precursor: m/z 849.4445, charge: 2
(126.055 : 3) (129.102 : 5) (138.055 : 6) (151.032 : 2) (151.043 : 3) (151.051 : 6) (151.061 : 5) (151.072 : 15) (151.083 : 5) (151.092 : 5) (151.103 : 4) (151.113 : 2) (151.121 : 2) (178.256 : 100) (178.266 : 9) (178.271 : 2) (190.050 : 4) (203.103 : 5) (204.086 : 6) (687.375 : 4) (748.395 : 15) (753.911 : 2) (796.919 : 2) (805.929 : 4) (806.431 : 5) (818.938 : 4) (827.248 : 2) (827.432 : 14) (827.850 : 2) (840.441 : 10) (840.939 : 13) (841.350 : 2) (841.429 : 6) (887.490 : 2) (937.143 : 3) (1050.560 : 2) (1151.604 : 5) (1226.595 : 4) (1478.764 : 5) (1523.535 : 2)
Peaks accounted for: 687.375 [y7+], 887.490 [y9+ +SL], 1050.560 [y10+ +Y], 1151.604 [y11+ +T], 203.103 [b2+ +TT], 1226.595 [b12+], 748.395 [b14++ +LR], 796.919 [b15++ +P], 1478.764 [b14-NH3+], 840.441 [p-H2O++], 840.939 [p-H2O++ 13C]
Peptide: TTSTRTYSLGSALRPS - high
Mods: none
Chemical formula: C71H120N22O26
Calculated monoisotopic mass: 1696.8744 Da
Precursor error: +0.0 ppm
Bond coverage: 8 of 15
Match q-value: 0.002
Species: Homo sapiens
Precursor neutral mass: 1696.874 Da
Stretches of unproven order: S3-R5, S8-L9, G10-A12, L13-R14

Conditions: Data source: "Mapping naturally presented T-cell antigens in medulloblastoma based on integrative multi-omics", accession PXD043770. The material is from Homo sapiens. Conditions of this sample: material: brain tumor tissue; clinical group: medulloblastoma; extract: HLA class II immunoprecipitation (Tü39 and L243). Data were acquired on peptides that had not been treated with a protease. The peptide ions were fragmented by HCD; the mass spectrometer was Orbitrap Fusion Lumos.